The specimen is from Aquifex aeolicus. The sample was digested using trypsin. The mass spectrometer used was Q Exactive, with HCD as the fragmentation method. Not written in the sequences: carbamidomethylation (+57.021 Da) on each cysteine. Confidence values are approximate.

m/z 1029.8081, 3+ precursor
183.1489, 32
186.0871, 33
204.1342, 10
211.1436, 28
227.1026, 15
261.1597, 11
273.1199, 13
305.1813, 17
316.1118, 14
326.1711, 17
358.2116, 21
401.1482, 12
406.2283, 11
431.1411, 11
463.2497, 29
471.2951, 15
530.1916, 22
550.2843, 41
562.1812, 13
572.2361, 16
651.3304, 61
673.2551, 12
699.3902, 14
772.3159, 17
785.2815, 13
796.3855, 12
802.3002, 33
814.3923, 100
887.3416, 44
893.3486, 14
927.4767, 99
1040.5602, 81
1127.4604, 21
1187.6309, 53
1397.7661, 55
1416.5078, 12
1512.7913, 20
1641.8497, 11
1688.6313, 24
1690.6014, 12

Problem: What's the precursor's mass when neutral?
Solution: Result 3086.402 Da; calc: (m/z − 1.00728) × 3.

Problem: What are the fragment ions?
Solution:
- 183.1489: int. PL-CO
- 186.0871: b2+
- 204.1342: y2+
- 211.1436: int. PL
- 227.1026: int. PE
- 261.1597: int. LF
- 273.1199: b3+
- 305.1813: y3+
- 316.1118: int. DAE
- 326.1711: y7++
- 358.2116: int. PLF
- 406.2283: y4+
- 431.1411: int. DAED
- 463.2497: y5+
- 471.2951: int. PLFI
- 550.2843: y6+
- 651.3304: y7+
- 699.3902: y13++
- 796.3855: y8-H2O+
- 814.3923: y8+
- 927.4767: y9+
- 1040.5602: y10+
- 1187.6309: y11+
- 1397.7661: y13+
- 1512.7913: y14+
- 1641.8497: y15+

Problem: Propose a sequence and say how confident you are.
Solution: NASPECEPEVM[Oxidation]DAEDPLFILYTSGTTGK
P(correct): 90%